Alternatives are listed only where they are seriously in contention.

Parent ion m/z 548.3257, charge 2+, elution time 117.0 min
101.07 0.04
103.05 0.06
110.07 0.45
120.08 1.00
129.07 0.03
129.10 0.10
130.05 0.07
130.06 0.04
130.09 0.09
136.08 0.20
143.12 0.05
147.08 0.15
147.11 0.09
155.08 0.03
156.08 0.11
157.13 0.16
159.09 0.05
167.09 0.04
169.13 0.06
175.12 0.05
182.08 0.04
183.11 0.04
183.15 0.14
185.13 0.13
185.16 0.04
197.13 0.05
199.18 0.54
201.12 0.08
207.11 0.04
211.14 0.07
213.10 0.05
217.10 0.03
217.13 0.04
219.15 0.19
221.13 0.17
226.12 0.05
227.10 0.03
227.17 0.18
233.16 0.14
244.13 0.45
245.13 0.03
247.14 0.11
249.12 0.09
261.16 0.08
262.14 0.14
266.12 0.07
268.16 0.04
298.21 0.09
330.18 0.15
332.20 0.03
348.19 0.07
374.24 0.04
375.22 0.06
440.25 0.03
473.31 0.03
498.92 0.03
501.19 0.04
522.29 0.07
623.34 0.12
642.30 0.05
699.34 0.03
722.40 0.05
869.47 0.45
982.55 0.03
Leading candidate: IIFVTFLDK (confident)
Modified residues: none | Formula: C55H86N10O13 | Calculated mass: 1094.6376 Da | Mass error: -0.7 ppm | Matched intensity: 62% | Protein's organism: Brugia malayi | Measured neutral mass: 1094.637 Da | Order taken from the database: none
Peak identities:
120.08 immonium F
129.10 y1-H2O
130.09 y1-NH3
147.11 y1
183.11 int. VT-H2O
199.18 a2
201.12 int. VT
219.15 int. FV-CO
221.13 int. TF-CO
227.17 b2
233.16 int. IF-CO
244.13 y2-H2O
247.14 int. FV
249.12 int. TF
261.16 int. IF
262.14 y2
330.18 int. FVT-H2O
348.19 int. FVT
374.24 b3
375.22 y3
473.31 b4
522.29 y4
623.34 y5
722.40 y6
869.47 y7
982.55 y8

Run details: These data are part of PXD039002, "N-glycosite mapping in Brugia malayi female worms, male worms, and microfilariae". The biological source of the sample is Brugia malayi. Digested with trypsin. For these measurements the instrument was Q Exactive and fragmentation was done by HCD.